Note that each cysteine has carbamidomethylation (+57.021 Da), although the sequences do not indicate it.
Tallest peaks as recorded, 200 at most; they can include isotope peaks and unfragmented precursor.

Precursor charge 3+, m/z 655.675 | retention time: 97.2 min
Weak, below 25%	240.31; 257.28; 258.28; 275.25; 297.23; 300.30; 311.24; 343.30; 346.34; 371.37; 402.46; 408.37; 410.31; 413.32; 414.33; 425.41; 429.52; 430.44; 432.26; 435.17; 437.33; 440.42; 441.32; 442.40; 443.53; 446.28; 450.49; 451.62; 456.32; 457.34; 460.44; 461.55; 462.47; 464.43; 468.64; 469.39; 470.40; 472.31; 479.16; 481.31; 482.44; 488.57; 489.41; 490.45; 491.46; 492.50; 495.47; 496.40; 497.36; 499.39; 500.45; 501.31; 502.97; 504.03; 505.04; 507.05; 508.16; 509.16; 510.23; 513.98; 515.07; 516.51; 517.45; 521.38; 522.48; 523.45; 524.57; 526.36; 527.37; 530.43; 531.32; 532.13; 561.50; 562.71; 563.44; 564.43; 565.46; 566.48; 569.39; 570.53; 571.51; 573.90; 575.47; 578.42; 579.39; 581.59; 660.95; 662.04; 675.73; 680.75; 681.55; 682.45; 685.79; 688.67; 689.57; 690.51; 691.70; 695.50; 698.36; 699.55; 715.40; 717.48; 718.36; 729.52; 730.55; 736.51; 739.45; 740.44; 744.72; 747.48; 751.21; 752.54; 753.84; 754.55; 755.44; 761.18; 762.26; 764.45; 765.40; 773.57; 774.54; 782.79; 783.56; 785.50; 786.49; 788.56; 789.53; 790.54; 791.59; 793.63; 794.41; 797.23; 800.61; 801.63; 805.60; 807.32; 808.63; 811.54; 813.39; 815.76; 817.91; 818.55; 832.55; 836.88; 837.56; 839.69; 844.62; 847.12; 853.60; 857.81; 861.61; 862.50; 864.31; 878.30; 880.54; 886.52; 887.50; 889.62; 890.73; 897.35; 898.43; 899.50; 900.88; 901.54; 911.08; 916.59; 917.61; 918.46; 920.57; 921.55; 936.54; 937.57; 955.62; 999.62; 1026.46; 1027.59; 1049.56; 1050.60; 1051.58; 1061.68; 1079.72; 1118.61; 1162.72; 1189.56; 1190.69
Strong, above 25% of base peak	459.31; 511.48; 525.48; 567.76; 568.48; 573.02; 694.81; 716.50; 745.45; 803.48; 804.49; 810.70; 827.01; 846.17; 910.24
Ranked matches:
1. IERGEGPFYLSAGEIAQK	secure
Modified residues: none
Intensity explained: 36%
Taxon: Bdellovibrio bacteriovorus
Measured neutral mass: 1964.003 Da
Residues the ladder does not order: I1-G4, E5-P7
Peak annotations: y(2) (275.25) | y(3) (346.34) | b(4) (456.32) | y(4) (459.31) | y(4) M+1 (460.44) | b(9)-H2O++ (516.51) | b(9)++ (525.48) | b(10)-H2O++ (573.02) | b(12)++ (660.95) | b(13)++ (689.57) | y(7) (716.50) | y(7) M+1 (717.48) | b(7) (739.45) | b(14)++ (753.84) | y(8)-NH3 (786.49) | y(8) (803.48) | y(8) M+1 (804.49) | b(15)++ (810.70) | b(16)++ (846.17) | b(8) (886.52) | b(8) M+1 (887.50) | b(17)++ (910.24) | y(9) (916.59) | y(9) M+1 (917.61) | b(9) (1049.56) | y(10) (1079.72) | b(10) (1162.72)

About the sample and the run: Sample details: organism: Bdellovibrio bacteriovorus; material: cells; extract: sucrose gradient top fraction (soluble cytosolic proteins); method: LTQ Orbitrap Velos, CID, 120 min stepped gradient. The protease here was trypsin. The peptide ions were fragmented by CID. Fragment masses are of low resolution, good to about 0.5 m/z.